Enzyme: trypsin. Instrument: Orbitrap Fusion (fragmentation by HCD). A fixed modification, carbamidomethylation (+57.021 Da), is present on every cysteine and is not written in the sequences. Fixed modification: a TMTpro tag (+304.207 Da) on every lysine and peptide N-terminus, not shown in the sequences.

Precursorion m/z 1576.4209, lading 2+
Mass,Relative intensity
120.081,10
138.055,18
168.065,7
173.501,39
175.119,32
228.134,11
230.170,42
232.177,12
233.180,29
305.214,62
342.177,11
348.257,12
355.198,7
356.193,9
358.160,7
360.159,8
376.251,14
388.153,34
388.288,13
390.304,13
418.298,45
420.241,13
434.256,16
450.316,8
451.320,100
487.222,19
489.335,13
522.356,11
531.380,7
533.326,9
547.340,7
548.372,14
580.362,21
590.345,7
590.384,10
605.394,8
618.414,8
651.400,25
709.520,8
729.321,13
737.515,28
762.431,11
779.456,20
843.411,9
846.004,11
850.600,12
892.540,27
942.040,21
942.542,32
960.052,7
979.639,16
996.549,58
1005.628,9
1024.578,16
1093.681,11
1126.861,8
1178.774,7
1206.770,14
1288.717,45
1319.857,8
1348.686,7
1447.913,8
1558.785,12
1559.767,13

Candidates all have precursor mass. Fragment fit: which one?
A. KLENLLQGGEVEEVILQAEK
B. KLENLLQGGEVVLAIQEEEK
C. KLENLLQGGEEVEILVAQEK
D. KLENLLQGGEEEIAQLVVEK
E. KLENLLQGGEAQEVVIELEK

A: KLENLLQGGEVEEVILQAEK.

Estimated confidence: high, 99%
Ions assigned: y1 at 451.320; y2 at 580.362; y3 at 651.400; y4 at 779.456; y5 at 892.540; y6 at 1005.628; b1 at 737.515; b2 at 850.600; b3 at 979.639; b4 at 1093.681; b5 at 1206.770; b6 at 1319.857; b7 at 1447.913; b10++ at 846.004; b12++ at 960.052; b13++ at 1024.578; y4-NH3 at 762.431; a1 at 709.520; a5 at 1178.774; internal LQGG at 356.193; internal EVE at 358.160; whole tag at 305.214